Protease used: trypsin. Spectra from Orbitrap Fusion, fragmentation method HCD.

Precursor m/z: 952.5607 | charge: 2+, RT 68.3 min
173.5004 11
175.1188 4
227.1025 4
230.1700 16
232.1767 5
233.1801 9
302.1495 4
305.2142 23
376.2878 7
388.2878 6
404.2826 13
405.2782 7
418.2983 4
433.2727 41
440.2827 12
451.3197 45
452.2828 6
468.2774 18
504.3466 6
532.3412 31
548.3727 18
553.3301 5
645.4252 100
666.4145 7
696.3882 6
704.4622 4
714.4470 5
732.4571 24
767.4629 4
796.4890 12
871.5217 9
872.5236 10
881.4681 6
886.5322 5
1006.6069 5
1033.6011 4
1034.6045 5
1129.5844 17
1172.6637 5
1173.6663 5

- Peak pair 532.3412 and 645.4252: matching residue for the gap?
  The gap equals 113.0840 and corresponds to leucine or isoleucine (L/I), which has a residue mass of 113.0841.

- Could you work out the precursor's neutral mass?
  Take the m/z, subtract 1.00728, multiply what remains by 2, and you get 1903.107 Da.

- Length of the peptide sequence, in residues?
  It contains 12 residues.

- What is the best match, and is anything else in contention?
  [TMTpro]-QVLSPGFPEPPK[TMTpro] - confident

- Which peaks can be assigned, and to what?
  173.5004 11 ?
175.1188 4 ?
227.1025 4 int(PE)
230.1700 16 ?
232.1767 5 ?
233.1801 9 ?
302.1495 4 int(PGF)
305.2142 23 tag ion
376.2878 7 ?
388.2878 6 ?
404.2826 13 ?
405.2782 7 a1
418.2983 4 ?
433.2727 41 b1
440.2827 12 ?
451.3197 45 y1
452.2828 6 ?
468.2774 18 ?
504.3466 6 a2
532.3412 31 b2
548.3727 18 y2
553.3301 5 ?
645.4252 100 b3
666.4145 7 ?
696.3882 6 ?
704.4622 4 a4
714.4470 5 b4-H2O
732.4571 24 b4
767.4629 4 ?
796.4890 12 ?
871.5217 9 y5
872.5236 10 y5 isotope
881.4681 6 ?
886.5322 5 b6
1006.6069 5 ?
1033.6011 4 b7
1034.6045 5 b7 isotope
1129.5844 17 ?
1172.6637 5 y8
1173.6663 5 y8 isotope

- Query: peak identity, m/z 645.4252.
  Identity of m/z 645.4252: b3 - the first 3 residues (QVL), charge 1+.

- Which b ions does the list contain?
  b1, b2, b3, b4, b6 and b7.

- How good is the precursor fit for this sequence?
  The calculated m/z equals 952.5605; accordingly, the error equals +0.2 ppm.

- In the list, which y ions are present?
  y1, y2, y5 and y8.